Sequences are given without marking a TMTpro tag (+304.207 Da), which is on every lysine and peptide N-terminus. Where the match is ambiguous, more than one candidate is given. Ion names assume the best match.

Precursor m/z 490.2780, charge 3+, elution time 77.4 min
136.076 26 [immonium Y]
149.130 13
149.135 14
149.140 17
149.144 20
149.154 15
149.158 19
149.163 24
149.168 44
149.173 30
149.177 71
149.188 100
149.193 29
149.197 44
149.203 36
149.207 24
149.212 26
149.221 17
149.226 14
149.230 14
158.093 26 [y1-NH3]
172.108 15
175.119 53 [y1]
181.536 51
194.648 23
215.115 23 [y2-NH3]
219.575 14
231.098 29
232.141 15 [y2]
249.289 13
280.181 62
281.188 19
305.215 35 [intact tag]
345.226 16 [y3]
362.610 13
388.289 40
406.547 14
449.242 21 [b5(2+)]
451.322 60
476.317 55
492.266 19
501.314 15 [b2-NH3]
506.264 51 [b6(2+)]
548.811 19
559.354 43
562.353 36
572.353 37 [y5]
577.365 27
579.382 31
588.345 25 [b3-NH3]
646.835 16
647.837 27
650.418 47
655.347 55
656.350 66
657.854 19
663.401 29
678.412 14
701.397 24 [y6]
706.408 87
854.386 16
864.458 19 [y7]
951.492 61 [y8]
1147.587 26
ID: GRSYENLLGR (0.99)
Modified residues: only the fixed ones
Chemical formula: C57[13C]7H106N18[15N]2O19
Calculated mass: 1467.8119 Da
Intensity explained: 22%
Bonds covered: 8 of 9
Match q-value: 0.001
Protein match: Apical junction component 1 homolog (Ajm1, A2AJA9)
Position in protein: 466-475
Protein's organism: Mus musculus
Measured neutral mass: 1467.812 Da
Order taken from the database: G1-R2

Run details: The specimen is from Mus musculus. Sample conditions: strain: Ts65Dn x B6C3F1 offspring; material: cerebral cortex synaptic fraction; extract: Triton-insoluble synaptic fraction. Proteins were digested with trypsin. MS used: Orbitrap Fusion.